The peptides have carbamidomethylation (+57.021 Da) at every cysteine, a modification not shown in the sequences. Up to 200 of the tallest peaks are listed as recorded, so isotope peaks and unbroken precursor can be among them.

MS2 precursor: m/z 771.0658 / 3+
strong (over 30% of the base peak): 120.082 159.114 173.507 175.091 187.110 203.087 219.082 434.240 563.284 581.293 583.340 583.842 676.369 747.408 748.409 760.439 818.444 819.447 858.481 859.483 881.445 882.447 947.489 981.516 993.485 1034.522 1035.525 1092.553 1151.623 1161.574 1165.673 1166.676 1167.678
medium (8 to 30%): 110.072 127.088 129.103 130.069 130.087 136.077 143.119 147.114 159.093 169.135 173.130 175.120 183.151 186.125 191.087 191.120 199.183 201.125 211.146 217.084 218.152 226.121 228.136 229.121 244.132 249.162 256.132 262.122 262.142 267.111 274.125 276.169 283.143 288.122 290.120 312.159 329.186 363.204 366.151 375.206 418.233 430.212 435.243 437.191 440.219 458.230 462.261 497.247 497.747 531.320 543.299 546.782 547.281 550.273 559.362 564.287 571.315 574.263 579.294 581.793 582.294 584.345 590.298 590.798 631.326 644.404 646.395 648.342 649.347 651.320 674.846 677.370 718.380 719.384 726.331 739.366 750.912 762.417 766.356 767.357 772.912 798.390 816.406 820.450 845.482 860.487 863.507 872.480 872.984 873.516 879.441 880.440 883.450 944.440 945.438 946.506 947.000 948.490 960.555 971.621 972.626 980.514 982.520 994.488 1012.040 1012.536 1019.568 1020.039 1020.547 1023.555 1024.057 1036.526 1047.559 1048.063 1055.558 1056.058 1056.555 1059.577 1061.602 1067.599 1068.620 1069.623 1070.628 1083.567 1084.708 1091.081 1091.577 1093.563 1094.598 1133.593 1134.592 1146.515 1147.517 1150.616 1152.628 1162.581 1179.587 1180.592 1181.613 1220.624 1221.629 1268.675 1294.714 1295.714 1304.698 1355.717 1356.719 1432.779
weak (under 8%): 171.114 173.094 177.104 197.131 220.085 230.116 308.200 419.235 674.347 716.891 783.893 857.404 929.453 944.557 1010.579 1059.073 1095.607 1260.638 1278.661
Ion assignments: Imm-H = 110.07; Imm-F = 120.08; y1-H2O = 129.10; y1-NH3 = 130.09; y1 = 147.11; Imm-W = 159.09; a2 = 175.09; b2 = 203.09; y2-H2O = 244.13; y2 = 262.14; b3 = 274.13; y4 = 462.26; y10++ = 583.34; y10++ M+1 = 583.84; y10++ M+2 = 584.35; y5 = 648.34; y5 M+1 = 649.35; y7 = 858.48; y7 M+1 = 859.48; y7 M+2 = 860.49; y15++ = 872.48; y15++ M+1 = 872.98; y9 = 1068.62; y9 M+1 = 1069.62; y9 M+2 = 1070.63; b10 = 1146.52; b10 M+1 = 1147.52; y10 = 1165.67; y10 M+1 = 1166.68; y10 M+2 = 1167.68; y11 = 1294.71; y11 M+1 = 1295.71
ID: MAAFM[Oxidation]ALQHEPPLPIWSLDK, more likely than not or M[Oxidation]AAFMALQHEPPLPIWSLDK, less likely
These differ only in where the modification sits.
Protein: 3-isopropylmalate dehydrogenase (LEU2, P04173)
Location: 173-192

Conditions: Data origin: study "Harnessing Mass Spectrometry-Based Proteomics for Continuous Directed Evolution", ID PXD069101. The sample under study is from Saccharomyces cerevisiae. Yeast OrthoRep populations carrying the Arabidopsis methionine synthases AtMS1 or AtMS2 were continuously evolved under rising selenomethionine in methionine-free medium. Label-free untargeted proteomics compared evolved with unevolved (starter) populations of each enzyme to assess target enzyme abundance and host methionine metabolic adaptation. Protease: trypsin. Fragmentation technique: HCD.